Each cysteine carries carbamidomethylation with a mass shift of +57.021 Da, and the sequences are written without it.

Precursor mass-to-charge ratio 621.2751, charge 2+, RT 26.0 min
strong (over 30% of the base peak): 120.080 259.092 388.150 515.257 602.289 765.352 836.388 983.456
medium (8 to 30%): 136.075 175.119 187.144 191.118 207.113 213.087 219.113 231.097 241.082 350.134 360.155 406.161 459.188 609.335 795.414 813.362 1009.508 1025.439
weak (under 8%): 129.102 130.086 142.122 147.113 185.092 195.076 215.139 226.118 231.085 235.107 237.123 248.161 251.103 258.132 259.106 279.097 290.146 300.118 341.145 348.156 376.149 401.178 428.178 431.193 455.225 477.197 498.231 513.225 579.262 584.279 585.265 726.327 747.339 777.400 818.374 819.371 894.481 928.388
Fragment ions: 175.119: y(1) +R | 290.146: y(2) +D | 515.257: y(4) +PQ | 602.289: y(5) +S | 765.352: y(6) +Y | 836.388: y(7) +A | 983.456: y(8) +F | 259.092: b(2) +EE | 406.161: b(3) +F | 477.197: b(4) +A | 401.178: y(3)-17 | 498.231: y(4)-17 | 584.279: y(5)-18 | 585.265: y(5)-17 | 747.339: y(6)-18 | 818.374: y(7)-18 | 241.082: b(2)-18 | 388.150: b(3)-18 | 459.188: b(4)-18 | 231.097: a(2) | 185.092: internal SP | 191.118: internal FA-28 | 207.113: internal AY-28 | 219.113: internal FA | 226.118: internal PQ | 235.107: internal AY | 251.103: internal YS | 341.145: internal PQD | 348.156: internal EFA | 428.178: internal SPQD | 120.080: imm. F | 136.075: imm. Y
Peptide: EEFAYSPQDR [99%]
Modifications: none
Monoisotopic mass: 1240.5360 Da
Cleavages seen: 7 of 9
Precursor neutral mass: 1240.536 Da
Residues whose order the peaks leave open: P7-Q8

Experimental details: Sample species: Flavobacterium johnsoniae UW101. Sample details: strain: UW101; extract: SDS-PAGE gel bands, trypsin digest. Protease: trypsin. The measurements were made on Orbitrap Fusion Lumos.